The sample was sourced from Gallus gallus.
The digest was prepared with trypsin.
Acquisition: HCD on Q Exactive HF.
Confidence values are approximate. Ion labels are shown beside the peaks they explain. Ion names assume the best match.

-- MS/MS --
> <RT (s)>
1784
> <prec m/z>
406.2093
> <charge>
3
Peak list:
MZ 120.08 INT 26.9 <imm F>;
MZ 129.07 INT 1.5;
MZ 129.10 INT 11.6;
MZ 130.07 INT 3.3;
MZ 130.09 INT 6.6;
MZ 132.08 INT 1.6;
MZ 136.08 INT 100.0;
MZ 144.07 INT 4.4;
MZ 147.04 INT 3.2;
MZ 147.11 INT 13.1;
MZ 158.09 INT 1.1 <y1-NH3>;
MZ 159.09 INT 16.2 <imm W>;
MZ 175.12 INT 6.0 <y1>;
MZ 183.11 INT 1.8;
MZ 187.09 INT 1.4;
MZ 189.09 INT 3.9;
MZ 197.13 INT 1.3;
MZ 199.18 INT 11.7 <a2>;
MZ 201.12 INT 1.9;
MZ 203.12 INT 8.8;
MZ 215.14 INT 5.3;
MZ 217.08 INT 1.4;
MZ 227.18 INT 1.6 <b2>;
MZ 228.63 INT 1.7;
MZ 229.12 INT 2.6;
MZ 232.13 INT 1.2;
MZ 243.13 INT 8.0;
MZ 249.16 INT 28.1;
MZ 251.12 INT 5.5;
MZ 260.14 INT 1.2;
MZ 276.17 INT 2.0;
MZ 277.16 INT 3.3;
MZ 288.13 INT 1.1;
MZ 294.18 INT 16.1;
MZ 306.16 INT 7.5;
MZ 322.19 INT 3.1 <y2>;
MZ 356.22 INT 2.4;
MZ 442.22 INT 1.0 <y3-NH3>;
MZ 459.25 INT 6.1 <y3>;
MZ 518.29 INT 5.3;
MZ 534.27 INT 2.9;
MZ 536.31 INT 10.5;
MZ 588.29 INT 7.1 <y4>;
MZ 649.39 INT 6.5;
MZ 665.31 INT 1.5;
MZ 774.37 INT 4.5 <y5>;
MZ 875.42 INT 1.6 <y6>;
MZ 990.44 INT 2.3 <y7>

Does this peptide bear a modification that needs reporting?
None to report.

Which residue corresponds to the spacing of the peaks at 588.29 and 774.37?
Spacing 186.08 -> tryptophan (W), residue mass 186.08.

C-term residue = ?
R = arginine.

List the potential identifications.
LLDTWEHFR
Estimated confidence: high, 99%

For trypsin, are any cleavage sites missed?
No missed sites.

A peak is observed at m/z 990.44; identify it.
The ion y7 accounts for m/z 990.44: the last 7 residues (DTWEHFR), charge 1+.